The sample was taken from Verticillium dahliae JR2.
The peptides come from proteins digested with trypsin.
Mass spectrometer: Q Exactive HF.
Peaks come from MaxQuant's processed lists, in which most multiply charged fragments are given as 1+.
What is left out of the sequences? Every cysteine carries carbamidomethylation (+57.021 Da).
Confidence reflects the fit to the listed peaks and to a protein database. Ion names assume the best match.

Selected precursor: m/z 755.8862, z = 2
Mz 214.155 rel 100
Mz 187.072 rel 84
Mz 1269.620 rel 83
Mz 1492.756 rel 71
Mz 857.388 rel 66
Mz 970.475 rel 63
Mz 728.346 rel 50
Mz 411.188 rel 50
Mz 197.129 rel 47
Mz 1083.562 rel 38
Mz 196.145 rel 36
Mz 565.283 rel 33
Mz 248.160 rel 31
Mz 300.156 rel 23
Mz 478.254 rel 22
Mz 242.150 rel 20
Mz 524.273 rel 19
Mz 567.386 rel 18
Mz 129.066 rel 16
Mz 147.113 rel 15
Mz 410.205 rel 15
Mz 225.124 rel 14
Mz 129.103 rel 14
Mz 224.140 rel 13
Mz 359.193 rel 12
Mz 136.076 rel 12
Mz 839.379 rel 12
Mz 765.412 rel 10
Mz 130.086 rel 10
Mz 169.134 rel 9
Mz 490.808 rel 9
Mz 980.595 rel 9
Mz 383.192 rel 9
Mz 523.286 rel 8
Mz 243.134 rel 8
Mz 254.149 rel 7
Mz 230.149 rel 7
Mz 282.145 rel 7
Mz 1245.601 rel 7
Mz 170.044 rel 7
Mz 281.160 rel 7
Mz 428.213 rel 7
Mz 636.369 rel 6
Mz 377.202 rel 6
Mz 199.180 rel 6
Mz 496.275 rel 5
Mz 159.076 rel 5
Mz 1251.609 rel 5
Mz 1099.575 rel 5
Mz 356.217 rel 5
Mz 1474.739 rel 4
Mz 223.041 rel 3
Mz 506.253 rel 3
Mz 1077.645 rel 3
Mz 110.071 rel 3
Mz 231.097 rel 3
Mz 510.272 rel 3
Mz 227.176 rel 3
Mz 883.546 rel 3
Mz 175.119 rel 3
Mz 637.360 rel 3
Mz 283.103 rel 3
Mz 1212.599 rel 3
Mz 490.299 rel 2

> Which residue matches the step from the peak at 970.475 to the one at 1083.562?
The spacing comes out at 113.087. That corresponds to leucine or isoleucine (L/I), residue mass 113.084.

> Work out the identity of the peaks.
y1 at 147.113, y2 at 248.160, y3 at 377.202, y4 at 478.254, y5 at 565.283, y6 at 728.346, y7 at 857.388, y8 at 970.475, y9 at 1083.562, y10 at 1212.599, y11 at 1269.620, b2 at 242.150, b4 at 428.213, y1-H2O at 129.103, y1-NH3 at 130.086, y2-H2O at 230.149, y3-H2O at 359.193, y7-H2O at 839.379, y11-H2O at 1251.609, b2-H2O at 224.140, b2-NH3 at 225.124, b3-H2O at 281.160, b3-NH3 at 282.145, b4-H2O at 410.205, b4-NH3 at 411.188, b5-H2O at 523.286, b5-NH3 at 524.273, b6-H2O at 636.369, b6-NH3 at 637.360, b7-H2O at 765.412, b11-H2O at 1245.601, a2 at 214.155, internal-GE-CO at 159.076, internal-GE at 187.072, internal-LL-CO at 199.180, internal-LL at 227.176, internal-TE at 231.097, internal-EL at 243.134, internal-IGE at 300.156, internal-ELL at 356.217, imm. Y at 136.076

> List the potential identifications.
QIGELLEYSTETK
Conf.: high

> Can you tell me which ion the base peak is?
Identity of m/z 214.155: a2 - the first 2 residues (QI), charge 1+, minus CO.

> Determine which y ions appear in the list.
y1, y2, y3, y4, y5, y6, y7, y8, y9, y10 and y11.